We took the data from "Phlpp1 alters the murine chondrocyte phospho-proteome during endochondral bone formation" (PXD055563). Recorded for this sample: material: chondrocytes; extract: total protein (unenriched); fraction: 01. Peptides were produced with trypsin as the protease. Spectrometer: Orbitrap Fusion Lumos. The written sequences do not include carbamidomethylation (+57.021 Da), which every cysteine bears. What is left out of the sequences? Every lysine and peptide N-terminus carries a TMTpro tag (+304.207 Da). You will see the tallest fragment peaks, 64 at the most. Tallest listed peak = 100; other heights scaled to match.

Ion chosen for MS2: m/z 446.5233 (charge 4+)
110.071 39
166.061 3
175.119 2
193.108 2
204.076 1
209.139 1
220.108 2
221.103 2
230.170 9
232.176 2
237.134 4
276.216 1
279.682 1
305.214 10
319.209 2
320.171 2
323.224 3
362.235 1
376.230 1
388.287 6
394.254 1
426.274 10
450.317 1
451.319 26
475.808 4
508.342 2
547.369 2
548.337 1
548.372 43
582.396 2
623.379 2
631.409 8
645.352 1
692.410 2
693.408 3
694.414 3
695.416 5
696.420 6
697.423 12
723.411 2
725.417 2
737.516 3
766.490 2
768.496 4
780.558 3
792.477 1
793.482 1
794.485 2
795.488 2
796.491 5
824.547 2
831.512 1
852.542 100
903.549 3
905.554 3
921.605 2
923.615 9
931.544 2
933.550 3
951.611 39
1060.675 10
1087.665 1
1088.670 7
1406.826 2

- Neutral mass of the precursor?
  (m/z − 1.00728) × 4 = 1782.064 Da.

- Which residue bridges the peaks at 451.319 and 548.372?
  Delta = 97.053; match: proline (P) (residue mass 97.053).

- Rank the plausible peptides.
  KDVHM(ox)PK, 0.99

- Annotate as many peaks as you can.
  451.319: y1+, 548.372: y2+, 737.516: b1+, 852.542: b2+, 951.611: b3+, 1088.670: b4+, 631.409: y3-CH4SO+, 824.547: a2+, 923.615: a3+, 1060.675: a4+, 209.139: VH-CO internal, 237.134: VH internal, 110.071: imm(H), 305.214: intact tag

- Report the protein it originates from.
  Small ribosomal subunit protein eS10 (Rps10, P63325), residues 25 to 31; the same sequence is also encoded elsewhere (other genes: 1).

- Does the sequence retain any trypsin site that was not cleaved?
  It contains 1, located after K1.

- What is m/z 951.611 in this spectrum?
  The peak at m/z 951.611 comes from b3+, that is, the first 3 residues (KDV), charge 1+.